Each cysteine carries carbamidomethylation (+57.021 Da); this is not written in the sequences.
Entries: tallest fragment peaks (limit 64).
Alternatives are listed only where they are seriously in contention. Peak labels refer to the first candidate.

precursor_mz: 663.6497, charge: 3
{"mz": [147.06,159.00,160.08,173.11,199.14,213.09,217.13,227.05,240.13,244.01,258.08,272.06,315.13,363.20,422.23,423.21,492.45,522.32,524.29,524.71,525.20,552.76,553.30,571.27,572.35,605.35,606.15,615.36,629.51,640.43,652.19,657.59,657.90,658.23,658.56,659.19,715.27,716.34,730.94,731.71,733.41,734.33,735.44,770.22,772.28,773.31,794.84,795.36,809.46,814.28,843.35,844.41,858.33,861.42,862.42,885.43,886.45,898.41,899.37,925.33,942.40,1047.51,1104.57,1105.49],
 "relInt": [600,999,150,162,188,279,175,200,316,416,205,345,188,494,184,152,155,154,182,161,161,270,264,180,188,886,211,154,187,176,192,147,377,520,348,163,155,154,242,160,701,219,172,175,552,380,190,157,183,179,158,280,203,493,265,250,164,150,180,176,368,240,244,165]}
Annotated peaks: 147.06 y1; 363.20 y3; 605.35 y5; 733.41 y6; 861.42 y7; 1047.51 y8; 524.29 y8++; 1104.57 y9; 552.76 y9++; 730.94 y12++; 794.84 y13++; 272.06 b2; 658.23 b5; 772.28 b6; 885.43 b7; 942.40 b8; 844.41 y7-NH3; 244.01 a2; 657.90 p-H2O+++; 159.00 imm(W); 606.15 y5 M+1; 734.33 y6 M+1; 862.42 y7 M+1; 886.45 b7 M+1; 1105.49 y9 M+1
Hits:
- (pyro)-QCEKENLGWQKLESEK | secure, 99%
PTMs: cyclisation to pyroglutamate on the N-terminus; Calculated mass: 1987.9309 Da; Error: -1.8 ppm; Explained intensity: 57%; Bond coverage: 12 of 15; From protein: Desmoplakin (DSP, P15924); Protein positions: 1147-1162; Taxon: Homo sapiens; Observed mass: 1987.927 Da

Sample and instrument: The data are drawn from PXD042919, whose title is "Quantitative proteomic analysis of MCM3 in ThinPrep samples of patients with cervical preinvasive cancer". The sample was obtained from Homo sapiens. Recorded for this sample: material: cervical cytology cells (ThinPrep liquid-based sample); method: Orbitrap Fusion, DDA. Peptides were produced with trypsin as the protease. The fragment scans are low resolution (about ±0.5 m/z).